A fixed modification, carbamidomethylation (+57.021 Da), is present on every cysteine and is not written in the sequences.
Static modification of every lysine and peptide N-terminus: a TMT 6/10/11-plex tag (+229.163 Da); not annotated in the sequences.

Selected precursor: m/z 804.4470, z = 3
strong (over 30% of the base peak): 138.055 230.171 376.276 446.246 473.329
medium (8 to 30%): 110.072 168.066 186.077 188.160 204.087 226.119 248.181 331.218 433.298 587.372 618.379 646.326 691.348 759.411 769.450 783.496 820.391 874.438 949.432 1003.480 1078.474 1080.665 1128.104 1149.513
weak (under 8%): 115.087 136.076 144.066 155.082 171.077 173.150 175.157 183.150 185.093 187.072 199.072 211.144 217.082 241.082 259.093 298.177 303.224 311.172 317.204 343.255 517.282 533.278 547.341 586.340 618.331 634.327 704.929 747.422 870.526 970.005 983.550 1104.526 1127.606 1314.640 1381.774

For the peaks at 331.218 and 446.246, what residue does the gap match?
The gap is 115.028, which matches aspartate (D), residue mass 115.027.

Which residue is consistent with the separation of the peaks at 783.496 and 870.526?
With a residue mass of 87.032, serine (S) matches the gap of 87.030.

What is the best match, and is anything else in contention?
- TDAELN[Deamidated]ETARPLSPVNPK | 99%

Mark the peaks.
183.150 PL-CO internal, 185.093 SP internal, 187.072 DA internal, 211.144 PL internal, 230.171 cleaved tag, 298.177 PLS internal, 303.224 a1, 311.172 PVN internal, 331.218 b1, 376.276 y1, 446.246 b2, 473.329 y2, 517.282 b3, 587.372 y3, 618.331 a4, 646.326 b4, 704.929 y11 2+, 759.411 b5, 769.450 y12 2+, 783.496 y5, 870.526 y6, 874.438 b6, 970.005 b16 2+, 983.550 y16 2+, 1003.480 b7, 1080.665 y8, 1104.526 b8, 1314.640 b10-NH3

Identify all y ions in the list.
y1, y2, y3, y5, y6, y8, y11, y12 and y16.

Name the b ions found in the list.
b1, b2, b3, b4, b5, b6, b7, b8 and b16.

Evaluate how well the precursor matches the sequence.
Theoretical m/z 804.4443; mass error +3.4 ppm.

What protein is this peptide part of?
Trans-Golgi network integral membrane protein 1 (Tgoln1, Q62313), residues 105 to 122.